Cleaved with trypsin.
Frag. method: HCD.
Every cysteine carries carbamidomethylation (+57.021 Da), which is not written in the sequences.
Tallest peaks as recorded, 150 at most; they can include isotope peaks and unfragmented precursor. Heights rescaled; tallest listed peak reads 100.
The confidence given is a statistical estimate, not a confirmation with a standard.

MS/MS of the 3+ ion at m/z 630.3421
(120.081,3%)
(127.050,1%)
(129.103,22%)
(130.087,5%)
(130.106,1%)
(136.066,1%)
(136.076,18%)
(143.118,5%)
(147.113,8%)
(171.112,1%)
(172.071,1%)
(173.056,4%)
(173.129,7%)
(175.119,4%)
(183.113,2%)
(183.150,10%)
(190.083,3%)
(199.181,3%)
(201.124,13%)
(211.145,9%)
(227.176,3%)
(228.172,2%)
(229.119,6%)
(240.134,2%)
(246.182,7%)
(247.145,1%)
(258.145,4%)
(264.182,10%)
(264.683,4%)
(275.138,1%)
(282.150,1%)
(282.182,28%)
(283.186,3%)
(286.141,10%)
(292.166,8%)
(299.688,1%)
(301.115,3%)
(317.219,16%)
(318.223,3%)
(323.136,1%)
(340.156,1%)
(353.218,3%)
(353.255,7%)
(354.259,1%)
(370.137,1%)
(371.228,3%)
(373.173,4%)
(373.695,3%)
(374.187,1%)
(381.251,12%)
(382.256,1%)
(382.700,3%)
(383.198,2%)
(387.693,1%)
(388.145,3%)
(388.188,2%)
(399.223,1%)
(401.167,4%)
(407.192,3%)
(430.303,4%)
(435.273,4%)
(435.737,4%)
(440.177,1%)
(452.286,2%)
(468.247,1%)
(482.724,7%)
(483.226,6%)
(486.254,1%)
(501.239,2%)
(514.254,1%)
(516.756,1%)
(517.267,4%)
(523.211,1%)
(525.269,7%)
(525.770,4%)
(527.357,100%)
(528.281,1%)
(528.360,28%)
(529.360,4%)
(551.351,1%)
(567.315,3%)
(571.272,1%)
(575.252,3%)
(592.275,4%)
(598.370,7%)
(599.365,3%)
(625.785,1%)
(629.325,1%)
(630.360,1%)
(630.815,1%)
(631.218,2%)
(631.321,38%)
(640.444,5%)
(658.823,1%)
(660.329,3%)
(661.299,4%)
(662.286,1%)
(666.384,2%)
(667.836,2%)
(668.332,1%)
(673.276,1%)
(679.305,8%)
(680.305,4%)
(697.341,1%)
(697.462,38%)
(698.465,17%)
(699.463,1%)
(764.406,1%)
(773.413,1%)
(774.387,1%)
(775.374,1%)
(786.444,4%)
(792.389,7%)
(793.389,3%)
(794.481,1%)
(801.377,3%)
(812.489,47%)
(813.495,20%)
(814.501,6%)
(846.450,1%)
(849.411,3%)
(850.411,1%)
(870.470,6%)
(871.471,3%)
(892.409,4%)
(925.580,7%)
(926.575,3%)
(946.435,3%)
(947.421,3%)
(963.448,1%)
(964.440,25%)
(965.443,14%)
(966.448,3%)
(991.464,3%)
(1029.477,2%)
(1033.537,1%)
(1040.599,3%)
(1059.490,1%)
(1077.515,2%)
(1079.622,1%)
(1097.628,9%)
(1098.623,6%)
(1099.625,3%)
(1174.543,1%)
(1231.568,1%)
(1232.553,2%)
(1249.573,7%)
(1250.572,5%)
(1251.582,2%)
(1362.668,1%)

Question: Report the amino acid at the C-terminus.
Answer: It is lysine (K).

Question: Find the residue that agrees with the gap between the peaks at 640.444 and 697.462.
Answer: The distance between the peaks is 57.018, which fits the residue mass of glycine (G), 57.021.

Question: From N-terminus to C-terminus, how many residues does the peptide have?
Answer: Number of residues: 18.

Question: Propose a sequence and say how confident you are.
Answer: YKN(+0.98)GQSLGDLDGIPIAVK
Reliability: high
Other candidates: -

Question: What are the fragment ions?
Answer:
  527.357 y5
  812.489 y8
  697.462 y7
  528.360 y5 isotope
  282.182 PIA internal
  964.440 b9
  129.103 y1-H2O
  813.495 y8 isotope
  136.076 Imm-Y
  698.465 y7 isotope
  317.219 y3
  965.443 b9 isotope
  201.124 SL internal
  381.251 GIPI internal
  264.182 y5++
  286.141 LGD internal
  183.150 IP-CO internal
  1097.628 y11
  211.145 IP internal
  292.166 b2
  147.113 y1
  679.305 b6
  482.724 b9++
  1249.573 b12
  925.580 y9
  173.129 SL-CO internal
  792.389 b7
  246.182 y2
  229.119 DL internal
  483.226 b9++ isotope
  1098.623 y11 isotope
  814.501 y8 2nd isotope
  640.444 y6
  143.118 LG-CO internal
  1250.572 b12 isotope
  130.087 y1-NH3
  264.683 y5++ isotope
  592.275 b5
  529.360 y5 2nd isotope
  661.299 b6-H2O
  401.167 GDLD internal
  173.056 N(+0.98)G internal
  430.303 y4
  373.173 SLGD internal
  680.305 b6 isotope
  258.145 SLG internal
  946.435 b9-H2O
  849.411 b8
  793.389 b7 isotope
  947.421 b9-NH3
  966.448 b9 2nd isotope
  575.252 b5-NH3
  1099.625 y11 2nd isotope
  301.115 N(+0.98)GQ internal
  318.223 y3 isotope
  407.192 b3
  1040.599 y10
  388.145 N(+0.98)GQS internal
  283.186 PIA internal isotope
  388.188 b7-NH3++
  240.134 SLG-H2O internal
  1251.582 b12 2nd isotope
  183.113 SL-H2O internal
  228.172 y2-H2O
  1077.515 b10
  1232.553 b12-NH3
  382.256 GIPI internal isotope
  1231.568 b12-H2O
  1362.668 b13
  850.411 b8 isotope
  794.481 y8-H2O
  171.112 LG internal
  774.387 b7-H2O
  1174.543 b11-H2O
  699.463 y7 2nd isotope
  387.693 b7-H2O++
  340.156 b6++
  1079.622 y11-H2O
  275.138 b2-NH3
  662.286 b6-NH3
  130.106 y1-H2O isotope
  399.223 LGDL internal

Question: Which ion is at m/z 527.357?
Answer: Identity of m/z 527.357: y5 - the last 5 residues (PIAVK), charge 1+.

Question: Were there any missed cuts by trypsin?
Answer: Missed cleavages: 1; C-terminal to K2.

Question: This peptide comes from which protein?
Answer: Glutamyl-tRNA(Gln) amidotransferase subunit A, mitochondrial (QRSL1, Q9H0R6), residues 59 to 76.